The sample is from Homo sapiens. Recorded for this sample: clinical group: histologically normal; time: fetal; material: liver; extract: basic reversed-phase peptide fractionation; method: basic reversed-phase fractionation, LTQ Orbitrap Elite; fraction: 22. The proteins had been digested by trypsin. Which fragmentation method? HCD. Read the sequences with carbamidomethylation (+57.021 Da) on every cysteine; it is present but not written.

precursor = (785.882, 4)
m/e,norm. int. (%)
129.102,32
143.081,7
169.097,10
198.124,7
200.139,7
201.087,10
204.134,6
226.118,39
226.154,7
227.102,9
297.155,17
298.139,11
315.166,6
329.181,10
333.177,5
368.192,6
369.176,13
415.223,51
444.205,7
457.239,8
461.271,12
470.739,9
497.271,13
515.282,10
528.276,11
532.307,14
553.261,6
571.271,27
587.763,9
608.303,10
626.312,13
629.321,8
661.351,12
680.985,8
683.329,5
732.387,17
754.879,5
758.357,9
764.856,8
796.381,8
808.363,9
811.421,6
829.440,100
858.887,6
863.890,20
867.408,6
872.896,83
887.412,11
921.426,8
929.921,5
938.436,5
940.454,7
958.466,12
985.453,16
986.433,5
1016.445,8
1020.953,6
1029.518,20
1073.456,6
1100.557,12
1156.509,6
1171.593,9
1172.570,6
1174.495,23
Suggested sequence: KAEGAATEEEGTPKESEPQAAAEPAEAKEGK
Estimated confidence: high
Could also be: none found
Modified residues: none
Molecular formula: C130H210N36O54
Bond coverage: 21 of 30
From protein: Brain acid soluble protein 1 (BASP1, P80723)
Protein positions: 25-55
Peak assignments: y1-H2O = 129.102, internal-AA = 143.081, internal-PA = 169.097, internal-PQ-CO = 198.124, b2 = 200.139, internal-AE = 201.087, y2 = 204.134, internal-PQ = 226.118, internal-PK = 226.154, internal-EP = 227.102, internal-PQA = 297.155, internal-AEP = 298.139, b7 2+ = 315.166, b3 = 329.181, y3 = 333.177, b4-H2O = 368.192, b4-NH3 = 369.176, y8 2+ = 415.223, b9 2+ = 444.205, b5 = 457.239, y4 = 461.271, y9-H2O 2+ = 470.739, internal-PAEAK = 497.271, y5-NH3 = 515.282, b6 = 528.276, y5 = 532.307, internal-PKESE = 571.271, b12 2+ = 587.763, internal-PAEAKE = 626.312, b7 = 629.321, y6 = 661.351, b20 3+ = 680.985, y7 = 732.387, b15 2+ = 764.856, y8-H2O = 811.421, y8 = 829.440, b17-H2O 2+ = 863.890, b17 2+ = 872.896, b9 = 887.412, b18 2+ = 921.426, b19 2+ = 985.453, b10 = 1016.445, y10 = 1029.518, y11 = 1100.557, y12 = 1171.593